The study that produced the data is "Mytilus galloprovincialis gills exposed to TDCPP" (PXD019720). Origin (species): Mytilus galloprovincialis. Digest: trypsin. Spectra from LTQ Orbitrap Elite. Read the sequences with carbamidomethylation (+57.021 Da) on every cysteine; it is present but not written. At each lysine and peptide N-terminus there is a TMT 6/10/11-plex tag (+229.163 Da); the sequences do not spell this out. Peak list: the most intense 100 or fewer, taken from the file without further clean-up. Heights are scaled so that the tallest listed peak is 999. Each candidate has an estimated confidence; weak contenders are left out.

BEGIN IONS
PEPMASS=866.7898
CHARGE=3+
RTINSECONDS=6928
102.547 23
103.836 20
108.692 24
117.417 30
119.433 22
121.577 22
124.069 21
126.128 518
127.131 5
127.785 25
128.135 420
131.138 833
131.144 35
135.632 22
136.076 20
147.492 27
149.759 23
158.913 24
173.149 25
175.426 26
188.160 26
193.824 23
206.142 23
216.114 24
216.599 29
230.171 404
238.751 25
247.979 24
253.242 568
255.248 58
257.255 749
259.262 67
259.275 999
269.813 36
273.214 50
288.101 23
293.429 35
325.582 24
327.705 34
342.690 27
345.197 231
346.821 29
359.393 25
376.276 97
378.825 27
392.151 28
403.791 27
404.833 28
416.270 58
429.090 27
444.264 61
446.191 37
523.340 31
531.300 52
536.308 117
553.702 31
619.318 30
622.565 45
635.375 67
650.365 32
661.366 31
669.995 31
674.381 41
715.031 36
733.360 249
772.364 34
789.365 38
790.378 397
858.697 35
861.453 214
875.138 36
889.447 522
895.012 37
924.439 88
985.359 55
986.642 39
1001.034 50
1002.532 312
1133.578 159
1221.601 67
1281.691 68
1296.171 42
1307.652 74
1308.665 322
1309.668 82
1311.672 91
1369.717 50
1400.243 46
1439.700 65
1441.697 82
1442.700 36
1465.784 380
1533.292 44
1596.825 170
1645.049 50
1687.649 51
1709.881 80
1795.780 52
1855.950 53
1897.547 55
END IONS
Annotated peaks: y1+ 376.28, y2+ 536.31, y3+ 635.38, y5+ 924.44, y6+ 1281.69, y8+ 1465.78, y9+ 1596.83, b1+ 345.20, b2+ 444.26, b3+ 531.30, b5+ 733.36, b6+ 790.38, b7+ 889.45, b8+ 1002.53, b9+ 1133.58, b6-H2O+ 772.36, a2+ 416.27, a7+ 861.45, cleaved tag 230.17, tag reporter 126.13, tag reporter 127.13, tag reporter 128.14, tag reporter 131.14, tag reporter 131.14
Top hit: DVSSDGVIMPSKCEVCK (very strong)
Mods: only the fixed ones
Theoretical neutral mass: 2597.3472 Da
Error: +0.2 ppm
Specificity: one end was not made by the enzyme
Order not shown by the fragments: S4-D5, P10-S11, C13-E14